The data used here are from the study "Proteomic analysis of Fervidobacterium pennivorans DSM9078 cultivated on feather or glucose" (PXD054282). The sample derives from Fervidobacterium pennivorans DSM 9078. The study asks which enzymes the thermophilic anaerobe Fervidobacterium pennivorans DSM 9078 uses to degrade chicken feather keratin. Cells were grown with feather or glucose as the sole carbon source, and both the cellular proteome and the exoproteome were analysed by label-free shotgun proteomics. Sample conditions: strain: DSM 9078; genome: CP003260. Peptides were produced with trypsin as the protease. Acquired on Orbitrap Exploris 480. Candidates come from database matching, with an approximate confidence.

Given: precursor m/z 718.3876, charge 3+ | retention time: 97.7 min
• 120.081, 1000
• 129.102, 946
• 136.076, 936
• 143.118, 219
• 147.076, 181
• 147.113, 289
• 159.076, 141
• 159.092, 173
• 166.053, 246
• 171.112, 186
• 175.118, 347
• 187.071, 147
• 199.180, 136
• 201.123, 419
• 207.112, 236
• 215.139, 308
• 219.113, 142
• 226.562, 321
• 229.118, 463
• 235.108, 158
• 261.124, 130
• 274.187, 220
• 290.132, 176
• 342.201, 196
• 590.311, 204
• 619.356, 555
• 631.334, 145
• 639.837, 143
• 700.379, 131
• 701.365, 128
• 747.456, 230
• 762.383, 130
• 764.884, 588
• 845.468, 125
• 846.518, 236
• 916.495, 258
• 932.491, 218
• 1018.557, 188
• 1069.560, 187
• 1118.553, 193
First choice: DLIIGLPASGFHSNGWSLIR [very likely, 90%]
Mods: none
Chemical formula: C99H153N27O27
Intensity explained: 33%
Cleavages seen: 7 of 19
Organism: Fervidobacterium pennivorans
Peptide ends: one end was not made by the enzyme
Order not shown by the fragments: D1-L2, I4-L6, P7-F11, N14-I19
Fragment ions:
120.081  Imm-F
159.092  Imm-W
175.118  y_1
201.123  a_2
229.118  b_2
342.201  b_3
764.884  y_14++
845.468  y_7
932.491  y_8
1069.560  y_9